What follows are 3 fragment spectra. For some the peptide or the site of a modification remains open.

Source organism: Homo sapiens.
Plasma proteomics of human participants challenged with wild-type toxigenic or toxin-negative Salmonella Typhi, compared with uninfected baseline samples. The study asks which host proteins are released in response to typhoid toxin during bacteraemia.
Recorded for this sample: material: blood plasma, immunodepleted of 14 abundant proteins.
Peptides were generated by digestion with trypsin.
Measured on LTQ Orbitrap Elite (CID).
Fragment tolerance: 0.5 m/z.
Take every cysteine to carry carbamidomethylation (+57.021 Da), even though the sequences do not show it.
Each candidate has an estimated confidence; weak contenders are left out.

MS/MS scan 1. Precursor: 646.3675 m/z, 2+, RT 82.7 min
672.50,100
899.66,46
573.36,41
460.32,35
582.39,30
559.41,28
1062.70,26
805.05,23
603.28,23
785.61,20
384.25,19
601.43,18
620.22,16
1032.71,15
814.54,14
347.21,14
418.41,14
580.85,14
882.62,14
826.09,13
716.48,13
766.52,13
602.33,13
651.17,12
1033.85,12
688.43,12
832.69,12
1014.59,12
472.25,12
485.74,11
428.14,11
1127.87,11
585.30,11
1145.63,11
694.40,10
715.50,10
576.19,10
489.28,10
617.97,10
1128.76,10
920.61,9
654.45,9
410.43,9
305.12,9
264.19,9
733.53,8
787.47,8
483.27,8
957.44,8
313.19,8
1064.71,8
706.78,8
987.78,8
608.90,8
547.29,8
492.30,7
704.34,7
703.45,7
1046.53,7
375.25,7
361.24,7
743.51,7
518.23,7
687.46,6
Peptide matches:
- (+27.99)-FKVGTDGVITVK (35%)
- FKVGT(+27.99)DGVITVK (10%)
- FSSLKGVPTEVK (5%)
- something unlisted (50%)
Matched peaks under the best match: y3 (347.21) | y5 (559.41) | y8 (832.69) | b7 (733.53) | b10 (1046.53) | b11 (1145.63) | b11^2 (573.36) | b7-H2O (715.50) | a3 (375.25) | y4 or b4 (460.32) | b8-H2O or y8-H2O (814.54)

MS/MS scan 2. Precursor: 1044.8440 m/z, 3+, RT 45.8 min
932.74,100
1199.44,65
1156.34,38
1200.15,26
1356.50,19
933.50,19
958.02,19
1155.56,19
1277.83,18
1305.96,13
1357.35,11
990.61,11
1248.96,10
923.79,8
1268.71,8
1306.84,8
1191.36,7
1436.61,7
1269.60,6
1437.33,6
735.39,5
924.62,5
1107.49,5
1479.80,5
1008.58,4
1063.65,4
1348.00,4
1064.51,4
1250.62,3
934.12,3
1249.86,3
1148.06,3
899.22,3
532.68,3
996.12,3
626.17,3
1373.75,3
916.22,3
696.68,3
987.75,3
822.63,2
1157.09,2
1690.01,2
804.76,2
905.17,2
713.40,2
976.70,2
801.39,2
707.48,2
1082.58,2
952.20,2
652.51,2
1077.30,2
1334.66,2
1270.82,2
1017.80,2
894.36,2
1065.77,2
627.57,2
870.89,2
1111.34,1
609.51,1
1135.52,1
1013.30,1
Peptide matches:
- FLCTGGVSPYADPN(+0.98)TCRGDSGGPLIVHKR (80%)
- FLCTGGVSPYADPNTCR(+0.98)GDSGGPLIVHKR (5%)
- something unlisted (15%)
Matched peaks under the best match: y9 (976.70) | y10 (1063.65) | y13^2 (696.68) | y17^2 (932.74) | y18^2 (990.61) | y21^2 (1156.34) | y22^2 (1199.44) | y23^2 (1248.96) | y24^2 (1277.83) | y25^2 (1305.96) | y26^2 (1356.50) | y27^2 (1436.61) | y27^3 (958.02) | b7 (735.39) | b28^2 (1479.80) | y13-H2O (1373.75) | b12-H2O (1250.62)

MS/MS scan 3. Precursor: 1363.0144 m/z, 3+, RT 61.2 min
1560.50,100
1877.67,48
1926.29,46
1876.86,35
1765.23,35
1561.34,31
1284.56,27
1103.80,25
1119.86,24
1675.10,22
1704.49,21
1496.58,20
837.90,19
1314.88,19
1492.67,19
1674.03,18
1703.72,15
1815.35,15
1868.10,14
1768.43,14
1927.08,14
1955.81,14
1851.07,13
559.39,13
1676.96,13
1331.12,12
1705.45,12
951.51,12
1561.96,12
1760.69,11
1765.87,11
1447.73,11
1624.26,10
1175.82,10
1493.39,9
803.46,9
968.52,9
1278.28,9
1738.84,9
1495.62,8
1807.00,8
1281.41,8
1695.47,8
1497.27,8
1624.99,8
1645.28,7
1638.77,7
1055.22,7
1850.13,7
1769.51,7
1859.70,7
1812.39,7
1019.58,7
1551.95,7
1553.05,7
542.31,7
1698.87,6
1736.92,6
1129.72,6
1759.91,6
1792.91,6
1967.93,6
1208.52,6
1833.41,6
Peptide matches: unknown